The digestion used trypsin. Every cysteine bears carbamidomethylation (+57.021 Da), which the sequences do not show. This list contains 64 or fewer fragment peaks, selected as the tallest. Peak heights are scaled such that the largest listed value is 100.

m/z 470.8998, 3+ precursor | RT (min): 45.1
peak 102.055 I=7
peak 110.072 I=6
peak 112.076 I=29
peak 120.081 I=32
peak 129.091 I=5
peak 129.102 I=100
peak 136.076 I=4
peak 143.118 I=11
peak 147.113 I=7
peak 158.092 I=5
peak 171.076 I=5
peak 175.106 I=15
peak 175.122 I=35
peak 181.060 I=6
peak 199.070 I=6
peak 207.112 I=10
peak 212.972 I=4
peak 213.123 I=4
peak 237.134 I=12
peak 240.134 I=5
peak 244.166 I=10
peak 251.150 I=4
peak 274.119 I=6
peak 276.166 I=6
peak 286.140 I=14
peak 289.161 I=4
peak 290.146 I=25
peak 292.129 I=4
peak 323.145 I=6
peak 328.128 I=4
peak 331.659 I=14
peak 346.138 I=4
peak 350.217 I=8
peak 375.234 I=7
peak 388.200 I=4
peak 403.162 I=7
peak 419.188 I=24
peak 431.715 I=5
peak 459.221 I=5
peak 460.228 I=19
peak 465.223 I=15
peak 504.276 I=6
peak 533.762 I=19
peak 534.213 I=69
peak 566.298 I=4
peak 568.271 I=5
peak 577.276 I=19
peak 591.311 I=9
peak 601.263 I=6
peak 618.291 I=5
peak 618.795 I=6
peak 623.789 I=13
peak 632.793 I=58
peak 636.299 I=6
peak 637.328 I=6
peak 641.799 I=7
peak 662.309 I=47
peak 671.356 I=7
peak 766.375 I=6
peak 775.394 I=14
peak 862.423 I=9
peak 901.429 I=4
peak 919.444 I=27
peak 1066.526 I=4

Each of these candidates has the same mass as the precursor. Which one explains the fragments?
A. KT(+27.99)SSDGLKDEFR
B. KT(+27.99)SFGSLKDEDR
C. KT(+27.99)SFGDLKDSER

B
Matched b and y ions by option: 7 for A, 18 for B and 10 for C.

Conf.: very likely
Fragment assignments: 175.122 = y_1, 290.146 = y_2, 419.188 = y_3, 534.213 = y_4, 662.309 = y_5, 331.659 = y_5^2, 775.394 = y_6, 388.200 = y_6^2, 862.423 = y_7, 431.715 = y_7^2, 919.444 = y_8, 460.228 = y_8^2, 1066.526 = y_9, 533.762 = y_9^2, 577.276 = y_10^2, 641.799 = y_11^2, 636.299 = b_6, 618.795 = b_11^2, 158.092 = y_1-NH3, 323.145 = y_5-NH3^2, 901.429 = y_8-H2O, 568.271 = y_10-H2O^2, 632.793 = y_11-H2O^2, 240.134 = b_2-H2O, 618.291 = b_6-H2O, 465.223 = precursor-NH3^3, 274.119 = internal-SFG-H2O, 292.129 = internal-SFG, 102.055 = imm(E), 120.081 = imm(F)